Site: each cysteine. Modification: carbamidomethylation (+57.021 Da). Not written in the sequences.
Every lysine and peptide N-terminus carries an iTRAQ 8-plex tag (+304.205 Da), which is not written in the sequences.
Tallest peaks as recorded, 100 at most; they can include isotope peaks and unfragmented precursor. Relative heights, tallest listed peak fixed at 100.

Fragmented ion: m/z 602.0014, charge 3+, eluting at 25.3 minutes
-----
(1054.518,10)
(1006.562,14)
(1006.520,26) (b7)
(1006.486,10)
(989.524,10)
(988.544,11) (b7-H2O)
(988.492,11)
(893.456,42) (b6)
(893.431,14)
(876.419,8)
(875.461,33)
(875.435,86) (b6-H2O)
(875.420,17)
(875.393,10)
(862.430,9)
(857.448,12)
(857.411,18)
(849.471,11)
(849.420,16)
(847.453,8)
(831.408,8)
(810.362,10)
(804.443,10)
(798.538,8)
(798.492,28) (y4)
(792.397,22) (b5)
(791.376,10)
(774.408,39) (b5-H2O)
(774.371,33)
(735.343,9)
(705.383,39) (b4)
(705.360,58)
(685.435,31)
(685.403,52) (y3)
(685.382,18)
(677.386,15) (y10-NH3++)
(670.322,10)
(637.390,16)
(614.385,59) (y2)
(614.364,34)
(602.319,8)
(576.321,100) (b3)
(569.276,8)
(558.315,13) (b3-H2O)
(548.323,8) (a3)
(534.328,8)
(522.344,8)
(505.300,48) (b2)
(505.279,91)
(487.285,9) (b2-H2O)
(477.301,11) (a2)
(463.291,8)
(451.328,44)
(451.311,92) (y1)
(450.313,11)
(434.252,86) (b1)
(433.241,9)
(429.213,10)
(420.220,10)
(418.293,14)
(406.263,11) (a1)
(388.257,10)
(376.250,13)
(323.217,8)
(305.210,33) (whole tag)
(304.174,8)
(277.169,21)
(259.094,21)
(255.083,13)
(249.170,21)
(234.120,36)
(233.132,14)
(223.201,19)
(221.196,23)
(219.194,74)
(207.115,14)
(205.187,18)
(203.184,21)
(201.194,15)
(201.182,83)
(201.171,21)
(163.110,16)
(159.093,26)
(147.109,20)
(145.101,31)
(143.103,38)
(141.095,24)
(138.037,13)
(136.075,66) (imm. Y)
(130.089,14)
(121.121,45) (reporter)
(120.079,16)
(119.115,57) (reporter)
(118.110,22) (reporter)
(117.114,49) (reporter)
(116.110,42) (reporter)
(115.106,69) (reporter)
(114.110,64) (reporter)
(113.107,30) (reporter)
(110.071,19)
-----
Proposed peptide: EAAESTLLAYK
Posterior probability: 99%
Alternative assignments: -
Modifications: only the fixed ones; Formula: C67[13C]14H134N18[15N]2O25; Bonds covered: 10 of 10; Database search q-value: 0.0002; Species: Arachis hypogaea; Precursor neutral mass: 1802.982 Da; Order taken from the database: none

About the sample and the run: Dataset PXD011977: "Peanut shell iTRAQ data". In terms of species, the sample is from Arachis hypogaea. The sample: run type: fraction series; material: shell; extract: high-pH reversed-phase peptide fraction; itraq channels: mixed treatment conditions. Protease for the digest: trypsin. For these measurements the instrument was TripleTOF 5600.